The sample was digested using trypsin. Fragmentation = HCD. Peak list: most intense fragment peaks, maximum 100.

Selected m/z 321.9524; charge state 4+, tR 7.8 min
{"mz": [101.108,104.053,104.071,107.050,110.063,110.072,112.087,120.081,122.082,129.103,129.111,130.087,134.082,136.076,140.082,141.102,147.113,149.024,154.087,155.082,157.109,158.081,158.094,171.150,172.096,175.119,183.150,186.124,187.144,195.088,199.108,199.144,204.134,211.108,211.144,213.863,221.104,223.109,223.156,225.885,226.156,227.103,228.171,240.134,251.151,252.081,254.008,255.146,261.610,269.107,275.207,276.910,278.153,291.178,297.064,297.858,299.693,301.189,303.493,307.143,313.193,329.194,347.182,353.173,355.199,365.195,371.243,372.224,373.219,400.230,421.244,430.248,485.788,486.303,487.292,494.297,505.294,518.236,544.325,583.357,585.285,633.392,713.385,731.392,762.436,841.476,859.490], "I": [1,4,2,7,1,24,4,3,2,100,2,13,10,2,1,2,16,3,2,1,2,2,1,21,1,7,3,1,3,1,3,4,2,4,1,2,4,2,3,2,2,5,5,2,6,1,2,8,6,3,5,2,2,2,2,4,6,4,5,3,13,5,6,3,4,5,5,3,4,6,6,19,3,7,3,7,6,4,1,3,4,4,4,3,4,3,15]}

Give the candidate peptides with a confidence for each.
#1 VVVKPEKTEKK, near certain, 99%

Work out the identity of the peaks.
Imm-K at 101.108 | y1-H2O at 129.103 | y1-NH3 at 130.087 | y1 at 147.113 | a2 at 171.150 | b2 at 199.144 | y2 at 275.207 | int KPE at 355.199 | y7-H2O 2+ at 421.244 | y7 2+ at 430.248 | y8-NH3 2+ at 485.788 | y4-H2O at 487.292 | y8 2+ at 494.297 | y4 at 505.294 | int PEKTE at 585.285 | y5 at 633.392 | int PEKTEK at 713.385 | y6 at 762.436 | y7-H2O at 841.476 | y7 at 859.490

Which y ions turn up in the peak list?
y1, y2, y4, y5, y6, y7 and y8.